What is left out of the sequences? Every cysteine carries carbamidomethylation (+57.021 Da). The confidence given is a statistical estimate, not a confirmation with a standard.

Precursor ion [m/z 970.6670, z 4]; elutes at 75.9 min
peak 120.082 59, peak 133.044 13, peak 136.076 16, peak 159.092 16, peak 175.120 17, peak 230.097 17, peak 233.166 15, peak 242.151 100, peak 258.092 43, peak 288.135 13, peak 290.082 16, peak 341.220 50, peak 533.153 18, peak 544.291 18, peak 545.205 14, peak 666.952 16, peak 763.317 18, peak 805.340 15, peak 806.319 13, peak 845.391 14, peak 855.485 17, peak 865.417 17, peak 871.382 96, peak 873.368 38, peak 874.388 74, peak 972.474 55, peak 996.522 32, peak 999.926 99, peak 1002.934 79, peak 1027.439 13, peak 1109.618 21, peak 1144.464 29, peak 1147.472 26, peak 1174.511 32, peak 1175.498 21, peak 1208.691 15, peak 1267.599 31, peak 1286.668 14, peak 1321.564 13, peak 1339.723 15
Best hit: IQVPDCCPGFFGTLCEPCPGGLGGVCSGHGQCQDR (confidence 0.90)
Modified residues: only the fixed ones
Molecular formula: C159H243N49O53S6
Intensity explained: 54%
Bonds covered: 10 of 34
Source protein: Stabilin-1 (STAB1, Q9NY15)
Species: Homo sapiens
Measured neutral mass: 3878.639 Da
Residues the ladder does not order: I1-Q2, P4-C7, P8-G9, F11-L14, C15-E16, P17-C18, P19-H29, G30-D34
Assignments: 242.151 (b2); 999.926 (y19++); 871.382 (y17++); 120.082 (immonium F); 341.220 (b3); 258.092 (int(CP)); 873.368 (b7); 1174.511 (b10); 1144.464 (y21++); 533.153 (int(PDCC)); 763.317 (y6); 230.097 (int(CP-CO)); 175.120 (y1); 666.952 (y19+++); 290.082 (int(CE)); 133.044 (immonium C(cam)); 1027.439 (b9)

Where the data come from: Species of origin: Homo sapiens. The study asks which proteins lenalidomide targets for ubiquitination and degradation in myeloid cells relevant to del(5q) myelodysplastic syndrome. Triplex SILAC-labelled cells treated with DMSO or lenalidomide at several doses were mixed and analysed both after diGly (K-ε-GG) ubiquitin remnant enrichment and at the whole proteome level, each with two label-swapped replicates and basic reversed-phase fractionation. The protein sample was treated with trypsin for digestion. Fragmentation type: HCD.